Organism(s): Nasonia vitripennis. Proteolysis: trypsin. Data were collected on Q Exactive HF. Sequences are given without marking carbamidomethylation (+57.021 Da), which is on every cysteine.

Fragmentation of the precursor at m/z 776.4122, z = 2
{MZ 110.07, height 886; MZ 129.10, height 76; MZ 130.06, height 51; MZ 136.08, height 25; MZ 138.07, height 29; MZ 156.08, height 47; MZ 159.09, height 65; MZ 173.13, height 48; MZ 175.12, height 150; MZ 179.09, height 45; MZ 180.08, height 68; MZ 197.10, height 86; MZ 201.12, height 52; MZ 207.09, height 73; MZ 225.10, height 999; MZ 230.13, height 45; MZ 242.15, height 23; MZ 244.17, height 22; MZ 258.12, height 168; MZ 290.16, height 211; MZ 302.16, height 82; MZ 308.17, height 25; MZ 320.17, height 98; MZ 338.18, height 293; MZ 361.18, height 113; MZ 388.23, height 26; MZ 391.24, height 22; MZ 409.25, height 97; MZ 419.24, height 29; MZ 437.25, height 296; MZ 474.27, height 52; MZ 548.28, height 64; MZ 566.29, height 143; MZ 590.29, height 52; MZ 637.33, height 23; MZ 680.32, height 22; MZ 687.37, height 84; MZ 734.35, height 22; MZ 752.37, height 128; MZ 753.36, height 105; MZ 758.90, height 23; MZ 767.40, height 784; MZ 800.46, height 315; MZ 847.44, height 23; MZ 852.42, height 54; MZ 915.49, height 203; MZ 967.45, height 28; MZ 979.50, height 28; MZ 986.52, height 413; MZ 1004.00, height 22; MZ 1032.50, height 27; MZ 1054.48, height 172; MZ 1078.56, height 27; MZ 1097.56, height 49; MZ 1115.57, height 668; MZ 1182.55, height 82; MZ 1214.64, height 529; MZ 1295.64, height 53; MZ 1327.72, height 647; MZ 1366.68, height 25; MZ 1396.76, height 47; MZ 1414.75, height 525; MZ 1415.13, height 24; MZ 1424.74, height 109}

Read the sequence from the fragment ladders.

Precursor m/z 776.4122, charge 2+, neutral mass 1550.810 Da.

The y series is read from the C-terminus and starts from water plus a proton (19.018):
y1 175.12: +156.10 = R
y? 361.18: +186.06 = tentatively W, or A + D, or E + G, order unknown
y? 474.27: +113.09 = L/I
y? 687.37: +213.10 = tentatively N + V, order unknown
y? 800.46: +113.09 = L/I
y? 915.49: +115.03 = D
y? 986.52: +71.03 = A
y? 1115.57: +129.05 = E
y? 1214.64: +99.07 = V
y? 1327.72: +113.08 = L/I
y? 1414.75: +87.03 = S
Step from the final y ion to the whole peptide (MH+): 137.07 = H

Stepping through the b ions from the N-terminus, beginning from a proton (1.007):
b2 225.10: +224.09 = tentatively H + S, order unknown
b3 338.18: +113.08 = L/I
b4 437.25: +99.07 = V
b5 566.29: +129.04 = E
b6 637.33: +71.04 = A
b? 979.50: +342.17 = tentatively R + W, order unknown
b? 1078.56: +99.06 = V

Joining the ladders at b 979.50 and y 687.37: 114.05 = N

So far the sequence reads HSLVEADLNVL<186.06>R, with masses in place of the unread parts. Read L as L or I.

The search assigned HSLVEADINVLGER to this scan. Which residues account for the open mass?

Gap 186.06 -> GE (186.064)
Its calculated mass is 1550.805 Da, and the precursor gives 1550.810.

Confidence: 99%
Peak annotations:
110.07 → imm H
173.13 → int. SL-CO
175.12 → y1
197.10 → a2
201.12 → int. SL
207.09 → b2-H2O
225.10 → b2
320.17 → b3-H2O
338.18 → b3
361.18 → y3
409.25 → a4
419.24 → b4-H2O
437.25 → b4
474.27 → y4
548.28 → b5-H2O
566.29 → b5
637.33 → b6
687.37 → y6
734.35 → b7-H2O
767.40 → p-H2O(2+)
800.46 → y7
847.44 → b8-H2O
915.49 → y8
979.50 → b9
986.52 → y9
1078.56 → b10
1097.56 → y10-H2O
1115.57 → y10
1214.64 → y11
1327.72 → y12
1396.76 → y13-H2O
1414.75 → y13
Another precursor seems to contribute: WAIQSDVYSDNVR/2 at m/z 776.87, with b2 258.12, y3 388.23, y5 590.29, y6 753.36, y7 852.42, y8 967.45, y9 1054.48